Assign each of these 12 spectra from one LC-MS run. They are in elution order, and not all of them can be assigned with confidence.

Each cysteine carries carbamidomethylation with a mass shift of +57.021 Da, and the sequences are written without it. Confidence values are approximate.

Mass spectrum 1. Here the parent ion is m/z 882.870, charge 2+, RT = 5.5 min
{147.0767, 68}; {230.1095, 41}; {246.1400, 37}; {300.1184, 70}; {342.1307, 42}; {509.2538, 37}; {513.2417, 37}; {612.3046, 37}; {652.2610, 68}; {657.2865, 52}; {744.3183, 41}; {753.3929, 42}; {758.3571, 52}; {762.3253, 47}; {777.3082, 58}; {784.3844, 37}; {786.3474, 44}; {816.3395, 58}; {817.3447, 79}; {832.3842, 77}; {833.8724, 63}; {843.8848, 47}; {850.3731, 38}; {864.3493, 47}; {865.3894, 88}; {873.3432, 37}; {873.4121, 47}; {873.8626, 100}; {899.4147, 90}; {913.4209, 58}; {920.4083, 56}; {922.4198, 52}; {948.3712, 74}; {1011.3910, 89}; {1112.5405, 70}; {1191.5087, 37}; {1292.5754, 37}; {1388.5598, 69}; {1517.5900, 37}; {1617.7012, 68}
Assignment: GSSVT(+79.97)LHGEPEDVEGTA
Assignment confidence: possible, 40%
Other possibilities: GSS(+79.97)VTLHGEPEDVEGTA (unlikely, 35%); GS(+79.97)SVTLHGEPEDVEGTA (unlikely, 10%)
Too few site-determining ions to place the modification firmly.
Fragment annotation (best match):
| m/z | ion |
|---|---|
| 230.1095 | y3-H2O |
| 762.3253 | b7 |
| 817.3447 | y8 |
| 833.8724 | precursor-H3PO4++ |
| 873.8626 | precursor-H2O++ |
| 948.3712 | b9 |
| 1191.5087 | b12-H3PO4 |
| 1388.5598 | b13 |
| 1517.5900 | b14 |

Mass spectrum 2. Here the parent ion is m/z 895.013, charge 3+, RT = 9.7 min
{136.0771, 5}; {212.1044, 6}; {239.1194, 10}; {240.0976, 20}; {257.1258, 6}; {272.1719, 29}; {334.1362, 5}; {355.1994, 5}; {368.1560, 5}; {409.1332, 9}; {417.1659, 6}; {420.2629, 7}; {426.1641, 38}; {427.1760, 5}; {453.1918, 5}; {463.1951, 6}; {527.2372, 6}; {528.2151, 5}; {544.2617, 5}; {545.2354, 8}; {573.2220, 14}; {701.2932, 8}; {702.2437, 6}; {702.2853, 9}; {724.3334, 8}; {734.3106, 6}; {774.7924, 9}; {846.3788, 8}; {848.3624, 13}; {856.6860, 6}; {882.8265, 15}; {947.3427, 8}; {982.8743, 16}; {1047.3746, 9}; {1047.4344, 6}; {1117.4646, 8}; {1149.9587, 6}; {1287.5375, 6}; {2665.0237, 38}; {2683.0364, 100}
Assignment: QQEGFEAESEYGDSYDNGSHT(+79.97)PR
Assignment confidence: possible, 60%
Other possibilities: QQEGFEAESEYGDSYDNGS(+79.97)HTPR (unlikely, 15%)
Too few site-determining ions to place the modification firmly.
Fragment annotation (best match):
| m/z | ion |
|---|---|
| 136.0771 | immonium Y |
| 240.0976 | b2-NH3 |
| 257.1258 | b2 |
| 272.1719 | y2 |
| 368.1560 | b3-H2O |
| 426.1641 | b4-NH3 |
| 453.1918 | y3 |
| 573.2220 | b5-NH3 |
| 701.2932 | b6-H2O |
| 702.2853 | b6-NH3 |
| 734.3106 | y6 |
| 774.7924 | y13++ |
| 882.8265 | y15++ |
| 947.3427 | y16++ |
| 982.8743 | y17++ |
| 1047.3746 | y18++ |
| 1117.4646 | b10-H2O |
| 1287.5375 | y12-H3PO4 |
| 2683.0364 | precursor |

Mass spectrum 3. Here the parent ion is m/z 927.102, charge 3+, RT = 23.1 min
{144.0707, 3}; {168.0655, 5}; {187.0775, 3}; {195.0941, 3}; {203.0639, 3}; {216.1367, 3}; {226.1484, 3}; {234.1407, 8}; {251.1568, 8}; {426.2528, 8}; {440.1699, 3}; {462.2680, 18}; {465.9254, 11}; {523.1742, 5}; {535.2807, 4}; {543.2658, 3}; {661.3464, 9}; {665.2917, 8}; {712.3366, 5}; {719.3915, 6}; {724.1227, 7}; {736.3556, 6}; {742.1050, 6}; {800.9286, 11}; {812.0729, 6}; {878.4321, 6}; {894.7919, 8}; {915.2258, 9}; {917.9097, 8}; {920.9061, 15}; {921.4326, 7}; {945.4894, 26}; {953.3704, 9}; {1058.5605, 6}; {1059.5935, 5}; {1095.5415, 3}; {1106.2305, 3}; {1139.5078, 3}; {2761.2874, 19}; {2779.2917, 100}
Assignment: ES(+79.97)EPSKSGAPEPTESKLPELAETASK
Assignment confidence: possible, 40%
Other possibilities: ESEPS(+79.97)KSGAPEPTESKLPELAETASK (unlikely, 30%); ESEPSKS(+79.97)GAPEPTESKLPELAETASK (unlikely, 15%)
Too few site-determining ions to place the modification firmly.
Fragment annotation (best match):
| m/z | ion |
|---|---|
| 216.1367 | y2-H2O |
| 234.1407 | y2 |
| 535.2807 | y5 |
| 719.3915 | y7 |
| 800.9286 | y15++ |
| 917.9097 | b17++ |
| 921.4326 | precursor-NH3+++ |
| 945.4894 | y9 |
| 953.3704 | b9 |
| 1058.5605 | y10 |
| 2779.2917 | precursor |

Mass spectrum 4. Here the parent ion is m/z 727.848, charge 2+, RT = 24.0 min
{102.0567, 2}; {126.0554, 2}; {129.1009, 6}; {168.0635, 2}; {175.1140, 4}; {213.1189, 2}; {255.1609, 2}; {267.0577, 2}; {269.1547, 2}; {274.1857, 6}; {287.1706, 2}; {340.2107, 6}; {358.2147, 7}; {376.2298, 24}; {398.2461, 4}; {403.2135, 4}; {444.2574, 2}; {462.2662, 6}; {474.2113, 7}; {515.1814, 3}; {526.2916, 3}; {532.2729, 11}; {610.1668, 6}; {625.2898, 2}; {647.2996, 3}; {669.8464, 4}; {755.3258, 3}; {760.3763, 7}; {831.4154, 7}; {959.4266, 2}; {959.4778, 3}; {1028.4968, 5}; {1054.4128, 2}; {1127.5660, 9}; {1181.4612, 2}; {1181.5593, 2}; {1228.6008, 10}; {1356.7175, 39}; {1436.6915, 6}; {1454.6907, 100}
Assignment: KTVS(+79.97)QALDEEVR
Assignment confidence: confident, 99%
Other possibilities: n/a
Chemical formula: C57H100N17O25P; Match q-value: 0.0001
Fragment annotation:
| m/z | ion |
|---|---|
| 274.1857 | y2 |
| 398.2461 | b4-H3PO4 |
| 526.2916 | b5-H3PO4 |
| 532.2729 | y4 |
| 647.2996 | y5 |
| 760.3763 | y6 |
| 831.4154 | y7 |
| 959.4778 | y8 |
| 1028.4968 | y9-H3PO4 |
| 1127.5660 | y10-H3PO4 |
| 1228.6008 | y11-H3PO4 |
| 1454.6907 | precursor |

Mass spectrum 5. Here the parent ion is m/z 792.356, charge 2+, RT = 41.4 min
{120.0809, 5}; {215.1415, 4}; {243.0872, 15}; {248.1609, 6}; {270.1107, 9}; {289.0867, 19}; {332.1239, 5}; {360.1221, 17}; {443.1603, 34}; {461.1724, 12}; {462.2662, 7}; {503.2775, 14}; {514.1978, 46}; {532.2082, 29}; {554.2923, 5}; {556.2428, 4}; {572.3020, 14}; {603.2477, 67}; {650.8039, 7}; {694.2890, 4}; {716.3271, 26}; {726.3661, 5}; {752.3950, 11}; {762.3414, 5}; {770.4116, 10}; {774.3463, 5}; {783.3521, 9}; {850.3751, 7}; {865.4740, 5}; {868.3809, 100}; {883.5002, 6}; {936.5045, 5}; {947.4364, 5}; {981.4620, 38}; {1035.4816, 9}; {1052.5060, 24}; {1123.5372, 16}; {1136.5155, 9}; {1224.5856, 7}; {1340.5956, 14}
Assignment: (+42.01)-MDATAALPTS(+79.97)PSATK
Assignment confidence: probable, 95%
Other possibilities: n/a
Chemical formula: C63H107N16O27PS; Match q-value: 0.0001
Fragment annotation:
| m/z | ion |
|---|---|
| 248.1609 | y2 |
| 289.0867 | b2 |
| 332.1239 | a3 |
| 360.1221 | b3 |
| 443.1603 | b4-H2O |
| 461.1724 | b4 |
| 503.2775 | y5 |
| 514.1978 | b5-H2O |
| 532.2082 | b5 |
| 572.3020 | y6-H3PO4 |
| 603.2477 | b6 |
| 716.3271 | b7 |
| 770.4116 | y8-H3PO4 |
| 783.3521 | precursor-H2O++ |
| 850.3751 | y8-H2O |
| 868.3809 | y8 |
| 883.5002 | y9-H3PO4 |
| 981.4620 | y9 |
| 1035.4816 | y10-NH3 |
| 1052.5060 | y10 |
| 1123.5372 | y11 |
| 1224.5856 | y12 |

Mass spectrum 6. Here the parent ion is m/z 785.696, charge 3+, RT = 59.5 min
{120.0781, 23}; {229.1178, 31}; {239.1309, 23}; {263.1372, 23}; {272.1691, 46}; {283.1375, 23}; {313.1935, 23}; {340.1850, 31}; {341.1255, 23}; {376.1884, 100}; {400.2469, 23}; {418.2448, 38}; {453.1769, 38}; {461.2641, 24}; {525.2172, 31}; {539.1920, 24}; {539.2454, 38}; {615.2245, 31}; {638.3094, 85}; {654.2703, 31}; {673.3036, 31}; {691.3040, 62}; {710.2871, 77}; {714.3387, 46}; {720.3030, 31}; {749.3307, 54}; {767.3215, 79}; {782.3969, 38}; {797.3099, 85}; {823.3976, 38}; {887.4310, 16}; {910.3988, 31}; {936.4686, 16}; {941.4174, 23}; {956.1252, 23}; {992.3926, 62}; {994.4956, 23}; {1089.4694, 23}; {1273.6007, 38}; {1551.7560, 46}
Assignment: SGTFM(+15.99)TDHVPLAATLSGAET(+79.97)PR
Assignment confidence: probable, 90%
Other possibilities: n/a
Chemical formula: C97H156N27O37PS; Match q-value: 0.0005
Fragment annotation:
| m/z | ion |
|---|---|
| 120.0781 | immonium F |
| 272.1691 | y2 |
| 453.1769 | y3 |
| 710.2871 | y6 |
| 714.3387 | b14-H2O++ |
| 797.3099 | y7 |
| 823.3976 | b16++ |
| 887.4310 | b18++ |
| 910.3988 | y8 |
| 1089.4694 | b10 |
| 1273.6007 | b12 |

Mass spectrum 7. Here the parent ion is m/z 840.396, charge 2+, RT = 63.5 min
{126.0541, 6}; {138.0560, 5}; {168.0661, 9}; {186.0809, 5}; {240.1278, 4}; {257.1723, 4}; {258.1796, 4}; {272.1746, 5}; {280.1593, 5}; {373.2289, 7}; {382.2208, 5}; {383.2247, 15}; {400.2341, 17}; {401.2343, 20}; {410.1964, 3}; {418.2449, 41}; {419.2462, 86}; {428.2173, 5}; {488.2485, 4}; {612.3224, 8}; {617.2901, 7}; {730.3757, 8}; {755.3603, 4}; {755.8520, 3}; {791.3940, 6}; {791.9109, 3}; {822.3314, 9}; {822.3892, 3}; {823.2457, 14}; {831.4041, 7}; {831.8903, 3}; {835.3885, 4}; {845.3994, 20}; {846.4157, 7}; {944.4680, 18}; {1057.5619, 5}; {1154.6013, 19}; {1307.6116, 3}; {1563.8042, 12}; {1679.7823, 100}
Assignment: AVSTS(+79.97)PIVDLEDTPR
Assignment confidence: probable, 90%
Other possibilities: AVST(+79.97)SPIVDLEDTPR (unlikely, 5%)
Too few site-determining ions to place the modification firmly.
Chemical formula: C68H115N18O29P
Fragment annotation (best match):
| m/z | ion |
|---|---|
| 272.1746 | y2 |
| 428.2173 | b5-H3PO4 |
| 488.2485 | y4 |
| 612.3224 | y11-H3PO4++ |
| 617.2901 | y5 |
| 730.3757 | y6 |
| 755.3603 | y13++ |
| 791.3940 | precursor-H3PO4++ |
| 831.4041 | precursor-H2O++ |
| 831.8903 | precursor-NH3++ |
| 835.3885 | b8 |
| 845.3994 | y7 |
| 944.4680 | y8 |
| 1057.5619 | y9 |
| 1154.6013 | y10 |

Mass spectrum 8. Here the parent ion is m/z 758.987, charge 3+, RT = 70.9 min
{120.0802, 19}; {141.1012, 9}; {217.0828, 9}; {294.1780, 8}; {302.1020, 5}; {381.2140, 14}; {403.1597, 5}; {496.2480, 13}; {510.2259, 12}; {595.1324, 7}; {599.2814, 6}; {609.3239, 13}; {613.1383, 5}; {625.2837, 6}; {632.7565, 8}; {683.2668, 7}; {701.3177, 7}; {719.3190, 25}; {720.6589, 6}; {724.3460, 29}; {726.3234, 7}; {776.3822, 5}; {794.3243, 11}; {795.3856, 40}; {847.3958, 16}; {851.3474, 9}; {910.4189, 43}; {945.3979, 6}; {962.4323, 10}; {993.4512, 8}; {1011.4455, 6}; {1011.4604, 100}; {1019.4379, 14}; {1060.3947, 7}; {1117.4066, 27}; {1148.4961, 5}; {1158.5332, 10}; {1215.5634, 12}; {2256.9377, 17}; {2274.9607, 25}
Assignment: S(+79.97)VGKDSYGADGFTDADLDSFK
Assignment confidence: possible, 55%
Other possibilities: SVGKDS(+79.97)YGADGFTDADLDSFK (possible, 45%)
Too few site-determining ions to place the modification firmly.
Fragment annotation (best match):
| m/z | ion |
|---|---|
| 120.0802 | immonium F |
| 217.0828 | int. TD |
| 294.1780 | y2 |
| 381.2140 | y3 |
| 496.2480 | y4 |
| 510.2259 | b11-H3PO4++ |
| 599.2814 | y11-H2O++ |
| 609.3239 | y5 |
| 632.7565 | b12++ |
| 683.2668 | b13++ |
| 701.3177 | y13++ |
| 724.3460 | y6 |
| 726.3234 | precursor-H3PO4+++ |
| 795.3856 | y7 |
| 847.3958 | b9-H3PO4 |
| 910.4189 | y8 |
| 962.4323 | b10-H3PO4 |
| 993.4512 | y9-H2O |
| 1011.4604 | y9 |
| 1019.4379 | b11-H3PO4 |
| 1060.3947 | b10 |
| 1117.4066 | b11 |
| 1158.5332 | y10 |
| 1215.5634 | y11 |

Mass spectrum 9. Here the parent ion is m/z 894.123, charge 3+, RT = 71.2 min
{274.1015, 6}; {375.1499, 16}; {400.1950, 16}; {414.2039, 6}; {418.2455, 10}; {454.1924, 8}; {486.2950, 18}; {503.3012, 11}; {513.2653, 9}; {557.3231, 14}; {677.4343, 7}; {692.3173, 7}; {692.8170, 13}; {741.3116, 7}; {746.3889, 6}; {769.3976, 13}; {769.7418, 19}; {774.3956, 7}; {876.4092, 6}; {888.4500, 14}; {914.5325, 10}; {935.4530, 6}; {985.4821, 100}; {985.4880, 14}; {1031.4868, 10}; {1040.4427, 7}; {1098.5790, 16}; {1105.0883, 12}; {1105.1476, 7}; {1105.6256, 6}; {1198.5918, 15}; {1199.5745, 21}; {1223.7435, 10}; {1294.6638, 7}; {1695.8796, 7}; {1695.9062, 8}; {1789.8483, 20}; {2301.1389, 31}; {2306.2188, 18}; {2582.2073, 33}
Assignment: ASDTPPLLQKPAS(+79.97)PVIPTDDAPLEK
Assignment confidence: probable, 90%
Other possibilities: n/a
Chemical formula: C116H191N28O42P; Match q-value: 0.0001
Fragment annotation:
| m/z | ion |
|---|---|
| 274.1015 | b3 |
| 375.1499 | b4 |
| 454.1924 | b5-H2O |
| 486.2950 | y4 |
| 557.3231 | y5 |
| 677.4343 | int. PPLLQK |
| 888.4500 | precursor-NH3+++ |
| 985.4821 | y9 |
| 1098.5790 | y10 |
| 1105.0883 | y20++ |
| 1294.6638 | y12 |
| 1695.8796 | b16 |
| 2306.2188 | y21 |

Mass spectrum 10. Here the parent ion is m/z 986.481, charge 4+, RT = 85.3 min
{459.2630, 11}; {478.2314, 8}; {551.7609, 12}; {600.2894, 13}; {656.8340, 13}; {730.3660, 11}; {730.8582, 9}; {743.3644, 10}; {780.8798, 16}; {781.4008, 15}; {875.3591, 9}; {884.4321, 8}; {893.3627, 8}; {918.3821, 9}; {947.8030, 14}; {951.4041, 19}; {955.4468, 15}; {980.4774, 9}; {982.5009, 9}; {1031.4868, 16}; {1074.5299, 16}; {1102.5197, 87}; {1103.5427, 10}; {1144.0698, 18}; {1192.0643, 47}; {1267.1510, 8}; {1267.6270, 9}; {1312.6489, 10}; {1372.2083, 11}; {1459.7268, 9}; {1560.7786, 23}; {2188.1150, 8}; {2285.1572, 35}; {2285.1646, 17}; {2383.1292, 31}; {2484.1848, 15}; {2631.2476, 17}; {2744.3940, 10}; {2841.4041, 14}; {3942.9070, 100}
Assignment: FPGRDEESLAPIFTPPQSVTRPSPPGNGGIAGSFHS(+79.97)R
Assignment confidence: possible, 50%
Other possibilities: FPGRDEESLAPIFTPPQSVTRPSPPGNGGIAGS(+79.97)FHSR (unlikely, 35%)
Too few site-determining ions to place the modification firmly.
Fragment annotation (best match):
| m/z | ion |
|---|---|
| 459.2630 | int. PIFT |
| 551.7609 | b10++ |
| 600.2894 | b11++ |
| 656.8340 | b12++ |
| 730.3660 | b13++ |
| 743.3644 | y7-H3PO4 |
| 780.8798 | b14++ |
| 918.3821 | b8 |
| 947.8030 | y27+++ |
| 1031.4868 | b9 |
| 1074.5299 | a10 |
| 1102.5197 | b10 |
| 1192.0643 | y23++ |
| 1267.1510 | y25-H3PO4++ |
| 1312.6489 | b12 |
| 1372.2083 | b26-H2O++ |
| 1459.7268 | b13 |
| 1560.7786 | b14 |
| 2188.1150 | y22-H3PO4 |
| 2285.1572 | y23-H3PO4 |
| 2383.1292 | y23 |
| 2484.1848 | y24 |
| 2631.2476 | y25 |
| 2744.3940 | b26-NH3 |
| 2841.4041 | y27 |
| 3942.9070 | precursor |

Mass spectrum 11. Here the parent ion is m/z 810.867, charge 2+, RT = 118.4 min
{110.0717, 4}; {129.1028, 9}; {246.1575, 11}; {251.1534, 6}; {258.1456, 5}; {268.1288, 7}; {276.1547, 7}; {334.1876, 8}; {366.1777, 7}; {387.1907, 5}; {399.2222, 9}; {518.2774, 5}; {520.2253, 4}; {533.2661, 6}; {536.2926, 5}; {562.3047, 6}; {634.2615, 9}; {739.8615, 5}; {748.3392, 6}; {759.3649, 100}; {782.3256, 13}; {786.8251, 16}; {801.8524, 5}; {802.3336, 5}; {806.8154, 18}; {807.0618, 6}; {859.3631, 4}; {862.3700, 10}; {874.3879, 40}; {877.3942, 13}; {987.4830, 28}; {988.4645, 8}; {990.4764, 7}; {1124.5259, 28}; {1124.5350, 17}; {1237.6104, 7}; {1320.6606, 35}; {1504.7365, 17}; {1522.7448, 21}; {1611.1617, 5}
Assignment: T(+79.97)TTIHIDPETGEAR
Assignment confidence: possible, 60%
Other possibilities: TT(+79.97)TIHIDPETGEAR (unlikely, 20%); TTT(+79.97)IHIDPETGEAR (unlikely, 20%)
Too few site-determining ions to place the modification firmly.
Fragment annotation (best match):
| m/z | ion |
|---|---|
| 110.0717 | immonium H |
| 246.1575 | y2 |
| 366.1777 | int. HID |
| 399.2222 | b4-H3PO4 |
| 533.2661 | y5 |
| 536.2926 | b5-H3PO4 |
| 634.2615 | b5 |
| 759.3649 | y7 |
| 801.8524 | precursor-H2O++ |
| 862.3700 | b7 |
| 874.3879 | y8 |
| 987.4830 | y9 |
| 990.4764 | b9-H3PO4 |
| 1124.5350 | y10 |
| 1237.6104 | y11 |
| 1320.6606 | y12-H2O |

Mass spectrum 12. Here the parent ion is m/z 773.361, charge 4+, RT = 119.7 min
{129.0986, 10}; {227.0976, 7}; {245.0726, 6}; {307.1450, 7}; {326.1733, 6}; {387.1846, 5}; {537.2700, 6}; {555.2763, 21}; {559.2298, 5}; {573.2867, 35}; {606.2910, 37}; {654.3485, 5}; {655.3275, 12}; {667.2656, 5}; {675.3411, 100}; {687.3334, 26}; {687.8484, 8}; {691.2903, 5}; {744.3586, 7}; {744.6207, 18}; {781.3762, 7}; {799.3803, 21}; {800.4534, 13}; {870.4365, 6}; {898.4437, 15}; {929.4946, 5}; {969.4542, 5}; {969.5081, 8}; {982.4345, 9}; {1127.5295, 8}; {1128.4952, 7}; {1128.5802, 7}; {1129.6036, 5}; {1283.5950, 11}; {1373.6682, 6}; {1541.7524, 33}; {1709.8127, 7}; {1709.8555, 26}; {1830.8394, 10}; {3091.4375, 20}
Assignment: KEESVPEVASASS(+79.97)PAPAPM(+15.99)AEEPKAEEVK
Assignment confidence: likely, 65%
Other possibilities: KEESVPEVASAS(+79.97)SPAPAPM(+15.99)AEEPKAEEVK (unlikely, 25%)
Too few site-determining ions to place the modification firmly.
Fragment annotation (best match):
| m/z | ion |
|---|---|
| 326.1733 | int. VPE |
| 387.1846 | b3 |
| 555.2763 | b5-H2O |
| 573.2867 | b5 |
| 654.3485 | int. PKAEEV |
| 687.3334 | y12++ |
| 691.2903 | b13++ |
| 781.3762 | b7-H2O |
| 799.3803 | b7 |
| 800.4534 | y7 |
| 898.4437 | b8 |
| 929.4946 | y8 |
| 969.5081 | b9 |
| 982.4345 | y18++ |
| 1283.5950 | b13-H3PO4 |
| 1373.6682 | y12 |
| 1541.7524 | y14 |
| 1709.8555 | y16 |

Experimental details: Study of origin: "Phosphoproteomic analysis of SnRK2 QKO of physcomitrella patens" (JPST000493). Experimental condition: organism: Physcomitrella patens. Peptides were produced with trypsin as the protease. The mass spectrometer used for acquisition was TripleTOF 5600.